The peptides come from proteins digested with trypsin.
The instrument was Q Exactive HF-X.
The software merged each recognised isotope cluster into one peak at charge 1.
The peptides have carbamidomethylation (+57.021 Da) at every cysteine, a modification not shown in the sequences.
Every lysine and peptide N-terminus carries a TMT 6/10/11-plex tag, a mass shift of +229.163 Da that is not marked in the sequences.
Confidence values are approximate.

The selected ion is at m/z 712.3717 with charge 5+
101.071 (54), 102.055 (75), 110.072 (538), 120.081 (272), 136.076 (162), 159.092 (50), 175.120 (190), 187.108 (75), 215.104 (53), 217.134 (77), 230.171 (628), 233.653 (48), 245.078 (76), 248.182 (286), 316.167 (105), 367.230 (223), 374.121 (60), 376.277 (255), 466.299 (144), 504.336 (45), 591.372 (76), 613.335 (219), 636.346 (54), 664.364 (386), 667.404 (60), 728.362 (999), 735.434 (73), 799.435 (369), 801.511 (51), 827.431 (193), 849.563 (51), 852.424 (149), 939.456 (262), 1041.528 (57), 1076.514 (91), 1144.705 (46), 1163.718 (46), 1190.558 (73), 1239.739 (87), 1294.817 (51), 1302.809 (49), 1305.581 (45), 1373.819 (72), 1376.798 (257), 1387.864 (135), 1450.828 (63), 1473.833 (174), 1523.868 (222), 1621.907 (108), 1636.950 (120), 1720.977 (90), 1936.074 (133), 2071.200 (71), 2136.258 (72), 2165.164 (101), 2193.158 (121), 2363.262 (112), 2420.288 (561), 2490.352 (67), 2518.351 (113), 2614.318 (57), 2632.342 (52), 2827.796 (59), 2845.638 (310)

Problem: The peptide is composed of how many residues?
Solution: 27 residues long.

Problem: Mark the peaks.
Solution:
102.055 → immonium E
110.072 → immonium H
120.081 → immonium F
175.120 → y1
230.171 → intact tag
233.653 → b2²⁺
367.230 → b1
374.121 → internal DEE
466.299 → b2
613.335 → b3
636.346 → y5
664.364 → b4-CH4SO
728.362 → b4
799.435 → a5
827.431 → b5
852.424 → y7
939.456 → y8
1041.528 → b7
1076.514 → y9
1190.558 → y10
1305.581 → y11
2614.318 → y21-H2O
2632.342 → y21

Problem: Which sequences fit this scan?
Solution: HVM(ox)DVVDEELSKLGLLDNHSSEFNVTR (prob. 0.99)